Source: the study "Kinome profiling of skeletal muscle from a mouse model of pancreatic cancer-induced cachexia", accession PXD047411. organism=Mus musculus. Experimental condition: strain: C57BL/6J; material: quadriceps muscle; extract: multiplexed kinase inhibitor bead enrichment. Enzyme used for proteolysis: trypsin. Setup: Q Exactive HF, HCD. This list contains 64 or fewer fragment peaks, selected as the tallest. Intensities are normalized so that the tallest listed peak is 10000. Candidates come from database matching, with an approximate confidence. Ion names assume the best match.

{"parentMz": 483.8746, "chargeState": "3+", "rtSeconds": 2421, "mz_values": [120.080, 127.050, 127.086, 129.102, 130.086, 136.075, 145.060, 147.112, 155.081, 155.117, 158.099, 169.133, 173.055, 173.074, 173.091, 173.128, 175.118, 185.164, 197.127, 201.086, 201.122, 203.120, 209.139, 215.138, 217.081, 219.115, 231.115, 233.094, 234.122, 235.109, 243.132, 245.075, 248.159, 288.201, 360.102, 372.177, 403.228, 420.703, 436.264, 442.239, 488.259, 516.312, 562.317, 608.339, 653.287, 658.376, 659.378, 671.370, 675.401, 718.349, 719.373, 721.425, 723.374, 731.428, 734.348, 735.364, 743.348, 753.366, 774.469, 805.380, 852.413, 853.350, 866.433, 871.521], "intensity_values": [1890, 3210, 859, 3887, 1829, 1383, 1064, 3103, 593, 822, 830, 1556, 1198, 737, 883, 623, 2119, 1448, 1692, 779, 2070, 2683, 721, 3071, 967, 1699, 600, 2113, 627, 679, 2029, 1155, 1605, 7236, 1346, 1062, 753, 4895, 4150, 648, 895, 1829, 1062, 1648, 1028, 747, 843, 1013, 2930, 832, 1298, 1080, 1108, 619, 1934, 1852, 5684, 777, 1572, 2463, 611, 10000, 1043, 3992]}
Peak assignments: 120.08 (imm F), 129.10 (y1-H2O), 130.09 (y1-NH3), 145.06 (a2), 147.11 (y1), 173.06 (b2), 488.26 (y4), 718.35 (y6), 805.38 (y7)
Best candidate: GDDEDISTEFGHK
Certainty: 90%
Chemical formula: C60H88N16O26
Theoretical neutral mass: 1448.6056 Da
Intensity explained: 15%
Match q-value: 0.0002
Protein's organism: Mus musculus